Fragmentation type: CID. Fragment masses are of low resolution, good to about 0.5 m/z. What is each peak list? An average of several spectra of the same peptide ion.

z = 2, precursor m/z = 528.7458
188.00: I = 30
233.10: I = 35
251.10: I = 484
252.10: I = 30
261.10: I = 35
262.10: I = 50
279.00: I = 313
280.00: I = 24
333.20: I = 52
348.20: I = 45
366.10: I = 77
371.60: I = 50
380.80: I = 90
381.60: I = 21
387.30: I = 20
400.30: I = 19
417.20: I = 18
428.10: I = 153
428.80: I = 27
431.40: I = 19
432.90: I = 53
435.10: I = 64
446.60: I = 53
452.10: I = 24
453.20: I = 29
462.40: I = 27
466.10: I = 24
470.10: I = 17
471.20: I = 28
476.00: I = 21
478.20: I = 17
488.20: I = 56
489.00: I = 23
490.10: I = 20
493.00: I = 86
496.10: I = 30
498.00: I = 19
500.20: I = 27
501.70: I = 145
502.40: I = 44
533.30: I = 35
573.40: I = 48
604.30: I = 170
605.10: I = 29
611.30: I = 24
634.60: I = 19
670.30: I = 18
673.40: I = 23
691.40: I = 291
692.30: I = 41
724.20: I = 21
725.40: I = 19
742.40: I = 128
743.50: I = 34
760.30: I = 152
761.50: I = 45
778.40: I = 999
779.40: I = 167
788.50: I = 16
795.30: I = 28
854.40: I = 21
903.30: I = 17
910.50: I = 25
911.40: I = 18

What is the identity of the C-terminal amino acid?
K, that is, lysine.

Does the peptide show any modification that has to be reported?
No modification to report.

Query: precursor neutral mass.
In daltons, 1055.477, from (m/z − 1.00728) × 2.

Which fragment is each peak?
- 262.10: y2 +DK
- 333.20: y3 +A
- 533.30: y5 +SL
- 604.30: y6 +A
- 691.40: y7 +S
- 778.40: y8 +S
- 471.20: y9^2 +Y
- 279.00: b2 +DY
- 366.10: b3 +S
- 453.20: b4 +S
- 611.30: b6 +AS
- 795.30: b8 +LA
- 910.50: b9 +D
- 673.40: y7-18
- 760.30: y8-18
- 380.80: y8-18^2
- 261.10: b2-18
- 348.20: b3-18
- 435.10: b4-18
- 251.10: a2
- 692.30: y7 isotope
- 779.40: y8 isotope
- 911.40: b9 isotope

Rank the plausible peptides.
#1 DYSSASLADK (confidence 99%)

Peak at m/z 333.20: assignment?
That's y3 at m/z 333.20, in other words the last 3 residues (ADK), charge 1+.